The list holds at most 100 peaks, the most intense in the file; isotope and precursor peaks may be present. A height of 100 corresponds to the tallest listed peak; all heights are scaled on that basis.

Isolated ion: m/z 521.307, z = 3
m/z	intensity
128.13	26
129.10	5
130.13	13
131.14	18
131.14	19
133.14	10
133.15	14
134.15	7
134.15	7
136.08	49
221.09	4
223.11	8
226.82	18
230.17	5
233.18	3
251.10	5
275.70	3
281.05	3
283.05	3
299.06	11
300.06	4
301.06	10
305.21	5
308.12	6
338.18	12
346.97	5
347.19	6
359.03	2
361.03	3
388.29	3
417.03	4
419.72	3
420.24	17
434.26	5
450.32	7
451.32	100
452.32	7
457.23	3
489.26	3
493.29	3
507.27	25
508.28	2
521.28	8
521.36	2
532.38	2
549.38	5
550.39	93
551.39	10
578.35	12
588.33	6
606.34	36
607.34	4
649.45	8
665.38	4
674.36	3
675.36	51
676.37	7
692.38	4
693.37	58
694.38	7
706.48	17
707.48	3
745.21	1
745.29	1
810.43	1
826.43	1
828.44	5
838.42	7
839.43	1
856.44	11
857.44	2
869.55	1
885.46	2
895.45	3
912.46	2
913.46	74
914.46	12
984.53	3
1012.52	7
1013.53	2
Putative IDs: {"[+304.2071]-DSVSYGVVK[+304.2071]": 0.99}
Modifications: a TMTpro tag on the N-terminus and a TMTpro tag on K9
Explained intensity: 84%
Bond coverage: 8 of 8
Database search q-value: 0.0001
Precursor neutral mass: 1560.899 Da
Order not shown by the fragments: none
Peak assignments: reporter ion (128.13); reporter ion (130.13); reporter ion (131.14); reporter ion (131.14); reporter ion (133.14); reporter ion (133.15); reporter ion (134.15); reporter ion (134.15); imm(Y) (136.08); int YG (221.09); int SY-CO (223.11); int SY (251.10); y_2²⁺ (275.70); whole tag (305.21); int SYG (308.12); b_1 (420.24); y_1 (451.32); y_1 iso1 (452.32); b_2-H2O (489.26); b_2 (507.27); b_2 iso1 (508.28); y_2-H2O (532.38); y_2 (550.39); y_2 iso1 (551.39); a_3 (578.35); b_3-H2O (588.33); b_3 (606.34); b_3 iso1 (607.34); y_3 (649.45); a_4 (665.38); b_4-H2O (675.36); b_4-H2O iso1 (676.37); b_4 (693.37); b_4 iso1 (694.38); y_4 (706.48); y_4 iso1 (707.48); a_5 (828.44); b_5-H2O (838.42); b_5-H2O iso1 (839.43); b_5 (856.44); b_5 iso1 (857.44); a_6 (885.46); b_6-H2O (895.45); b_6 (913.46); b_6 iso1 (914.46); a_7 (984.53); b_7 (1012.52); b_7 iso1 (1013.53)

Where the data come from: Enzyme used for proteolysis: trypsin. The instrument in this experiment was Orbitrap Fusion Lumos.